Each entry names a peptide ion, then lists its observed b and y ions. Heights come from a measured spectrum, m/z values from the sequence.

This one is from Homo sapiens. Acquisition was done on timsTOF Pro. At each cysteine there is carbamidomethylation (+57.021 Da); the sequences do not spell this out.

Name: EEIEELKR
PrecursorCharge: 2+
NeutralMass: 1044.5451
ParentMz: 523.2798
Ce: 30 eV
data:
  - [416.2980, 100, "y3"]
  - [303.2139, 78, "y2"]
  - [787.4672, 71, "y6"]
  - [545.3406, 70, "y4"]
  - [674.3832, 64, "y5"]
  - [916.5098, 36, "y7"]

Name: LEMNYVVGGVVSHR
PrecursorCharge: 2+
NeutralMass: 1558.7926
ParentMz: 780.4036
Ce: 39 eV
data:
  - [810.4581, 100, "y8"]
  - [711.3896, 67, "y7"]
  - [1446.7158, 41, "y13"]
  - [909.5265, 38, "y9"]
  - [654.3682, 35, "y6"]
  - [750.3491, 30, "b6"]
  - [651.2807, 29, "b5"]
  - [399.2099, 26, "y3"]
  - [498.2783, 19, "y4"]
  - [1072.5898, 12, "y10"]

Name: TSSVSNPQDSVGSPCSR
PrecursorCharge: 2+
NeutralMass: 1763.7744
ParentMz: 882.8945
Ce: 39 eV
data:
  - [762.3563, 100, "y7"]
  - [462.2195, 99, "b5"]
  - [801.3737, 96, "b8"]
  - [1189.5266, 96, "y11"]
  - [1246.5546, 96, "b13"]
  - [673.3151, 91, "b7"]
  - [663.2879, 87, "y6"]
  - [1303.5696, 86, "y12"]
  - [519.2344, 84, "y4"]
  - [964.4153, 83, "y9"]
  - [606.2664, 78, "y5"]
  - [1092.4739, 71, "y10"]
  - [849.3883, 68, "y8"]
  - [576.2624, 55, "b6"]

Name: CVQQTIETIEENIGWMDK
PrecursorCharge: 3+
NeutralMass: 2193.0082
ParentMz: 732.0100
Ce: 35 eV
data:
  - [617.2712, 100, "b5"]
  - [393.1802, 86, "y3"]
  - [636.2810, 80, "y5"]
  - [960.4455, 78, "b8"]
  - [992.4506, 77, "y8"]
  - [1121.4932, 69, "y9"]
  - [262.1397, 66, "y2"]
  - [730.3552, 62, "b6"]
  - [579.2595, 56, "y4"]
  - [388.1649, 55, "b3"]
  - [516.2235, 52, "b4"]
  - [749.3651, 49, "y6"]
  - [1335.6249, 36, "y11"]
  - [859.3978, 35, "b7"]
  - [1073.5295, 33, "b9"]
  - [668.3161, 27, "y11++"]

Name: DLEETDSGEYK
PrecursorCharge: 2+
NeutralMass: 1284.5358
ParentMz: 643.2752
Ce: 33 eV
data:
  - [358.1609, 100, "b3"]
  - [588.2512, 99, "b5"]
  - [583.2722, 78, "y5"]
  - [1057.4320, 66, "y9"]
  - [799.3469, 54, "y7"]
  - [928.3894, 41, "y8"]
  - [698.2991, 24, "y6"]

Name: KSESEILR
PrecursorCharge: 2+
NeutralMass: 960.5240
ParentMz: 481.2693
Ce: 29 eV
data:
  - [833.4363, 100, "y7"]
  - [746.4043, 73, "y6"]
  - [530.3297, 70, "y4"]
  - [617.3617, 67, "y5"]
  - [674.3356, 59, "b6"]
  - [561.2515, 59, "b5"]
  - [401.2871, 43, "y3"]
  - [787.4196, 23, "b7"]

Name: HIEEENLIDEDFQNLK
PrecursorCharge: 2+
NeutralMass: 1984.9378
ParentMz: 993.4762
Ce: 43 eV
data:
  - [509.2354, 100, "b4"]
  - [1477.7169, 76, "y12"]
  - [1008.4633, 71, "y8"]
  - [649.3668, 66, "y5"]
  - [1337.5856, 54, "b11"]
  - [865.4050, 51, "b7"]
  - [978.4891, 51, "b8"]
  - [638.2780, 51, "b5"]
  - [502.2984, 50, "y4"]
  - [752.3210, 50, "b6"]
  - [893.4363, 47, "y7"]
  - [1234.6313, 46, "y10"]

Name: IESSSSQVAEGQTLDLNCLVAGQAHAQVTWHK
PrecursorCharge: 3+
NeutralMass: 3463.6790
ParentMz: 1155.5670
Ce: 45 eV
data:
  - [1324.1559, 100, "y24++"]
  - [798.4257, 55, "y6"]
  - [889.4261, 51, "b9"]
  - [966.9967, 51, "y17++"]
  - [591.2620, 49, "b6"]
  - [571.2987, 41, "y4"]
  - [667.3416, 38, "y12++"]
  - [1081.0522, 34, "y19++"]
  - [470.2510, 32, "y3"]
  - [818.3890, 12, "b8"]
  - [504.2300, 7, "b5"]

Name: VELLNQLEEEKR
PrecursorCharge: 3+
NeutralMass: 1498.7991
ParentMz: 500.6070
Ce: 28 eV
data:
  - [803.4258, 100, "y6"]
  - [523.2673, 67, "y8++"]
  - [579.8093, 65, "y9++"]
  - [690.3417, 65, "y5"]
  - [636.3513, 62, "y10++"]
  - [466.2458, 55, "y7++"]
  - [342.2024, 51, "b3"]
  - [931.4843, 42, "y7"]
  - [432.2565, 41, "y3"]
  - [697.3879, 39, "b6"]
  - [303.2139, 34, "y2"]
  - [561.2991, 32, "y4"]
  - [1158.6113, 23, "y9"]
  - [1045.5272, 5, "y8"]

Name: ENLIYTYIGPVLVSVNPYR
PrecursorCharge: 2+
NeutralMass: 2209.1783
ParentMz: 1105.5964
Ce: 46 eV
data:
  - [357.1768, 100, "b3"]
  - [734.3719, 79, "b6"]
  - [947.5309, 72, "y8"]
  - [1143.6521, 62, "y10"]
  - [633.3243, 51, "b5"]
  - [897.4352, 49, "b7"]
  - [1200.6736, 35, "y11"]
  - [470.2609, 26, "b4"]
  - [1313.7576, 22, "y12"]
  - [1067.5408, 15, "b9"]

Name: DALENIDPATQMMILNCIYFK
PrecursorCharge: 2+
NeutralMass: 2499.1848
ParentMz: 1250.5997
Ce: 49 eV
data:
  - [1040.4895, 100, "b10"]
  - [543.2409, 93, "b5"]
  - [656.3250, 52, "b6"]
  - [957.4863, 50, "y7"]
  - [844.4022, 44, "y6"]
  - [1299.5885, 44, "b12"]
  - [1332.6512, 43, "y10"]
  - [771.3519, 37, "b7"]
  - [1201.6108, 36, "y9"]

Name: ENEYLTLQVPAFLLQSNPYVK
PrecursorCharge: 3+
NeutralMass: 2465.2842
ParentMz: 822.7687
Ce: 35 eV
data:
  - [506.2973, 100, "y4"]
  - [1047.5853, 100, "y18++"]
  - [688.8823, 85, "y12++"]
  - [835.4308, 69, "y7"]
  - [863.4146, 64, "b7"]
  - [750.3304, 63, "b6"]
  - [991.4731, 55, "b8"]
  - [948.5149, 46, "y8"]
  - [1376.7573, 43, "y12"]
  - [858.9878, 40, "y15++"]
  - [707.3723, 32, "y6"]
  - [1061.5990, 29, "y9"]
  - [536.1987, 25, "b4"]
  - [1090.5415, 21, "b9"]

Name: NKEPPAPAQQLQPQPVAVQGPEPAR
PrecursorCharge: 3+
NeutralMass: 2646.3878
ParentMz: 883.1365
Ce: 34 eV
data:
  - [764.3994, 100, "b14++"]
  - [862.4600, 88, "b16++"]
  - [531.2723, 76, "b10++"]
  - [673.3648, 68, "y13++"]
  - [812.9257, 54, "b15++"]
  - [853.4526, 52, "y8"]
  - [1006.0396, 49, "y19++"]
  - [1011.5420, 47, "b19++"]
  - [587.8144, 47, "b11++"]
  - [700.3701, 42, "b13++"]
  - [924.4897, 41, "y9"]
  - [754.3842, 40, "y7"]
  - [1120.6110, 36, "y11"]
  - [805.4203, 36, "b8"]
  - [469.2405, 35, "b4"]
  - [1138.6110, 33, "y22++"]
  - [651.8437, 32, "b12++"]
  - [734.3832, 29, "b7"]
  - [1302.6801, 21, "b12"]
  - [626.3256, 21, "y6"]
  - [637.3304, 20, "b6"]
  - [1174.6215, 17, "b11"]
  - [1061.5375, 14, "b10"]
  - [1345.7223, 4, "y13"]